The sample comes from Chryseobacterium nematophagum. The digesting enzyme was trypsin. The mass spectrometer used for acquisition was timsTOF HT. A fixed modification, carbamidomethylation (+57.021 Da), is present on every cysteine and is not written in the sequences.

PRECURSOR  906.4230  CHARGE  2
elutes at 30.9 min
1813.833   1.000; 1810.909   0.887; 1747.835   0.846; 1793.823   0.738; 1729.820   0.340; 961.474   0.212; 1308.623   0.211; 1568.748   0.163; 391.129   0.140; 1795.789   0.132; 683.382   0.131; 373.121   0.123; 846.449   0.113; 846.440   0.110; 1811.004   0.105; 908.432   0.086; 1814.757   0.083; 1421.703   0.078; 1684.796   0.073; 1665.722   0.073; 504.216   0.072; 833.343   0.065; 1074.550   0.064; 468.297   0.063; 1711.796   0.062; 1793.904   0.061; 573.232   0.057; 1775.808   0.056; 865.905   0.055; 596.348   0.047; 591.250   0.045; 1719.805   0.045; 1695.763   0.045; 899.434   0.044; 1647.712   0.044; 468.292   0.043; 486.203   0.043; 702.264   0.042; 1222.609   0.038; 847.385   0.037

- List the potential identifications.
  ENM[Oxidation]LSM[Oxidation]LDYSQHIAK (0.99)

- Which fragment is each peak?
  961.474 [y8], 1308.623 [y11], 1568.748 [y13], 391.129 [b3], 683.382 [y6], 373.121 [b3-H2O], 846.449 [y7], 1421.703 [y12], 1665.722 [b14], 504.216 [b4], 833.343 [b7-H2O], 1074.550 [y9], 573.232 [b5-H2O], 596.348 [y5], 591.250 [b5], 1647.712 [b14-H2O], 468.292 [y4], 486.203 [b4-H2O]

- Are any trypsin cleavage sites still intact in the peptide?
  No site was missed.

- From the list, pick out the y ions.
  y4, y5, y6, y7, y8, y9, y11, y12 and y13.

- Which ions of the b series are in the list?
  b3, b4, b5 and b14.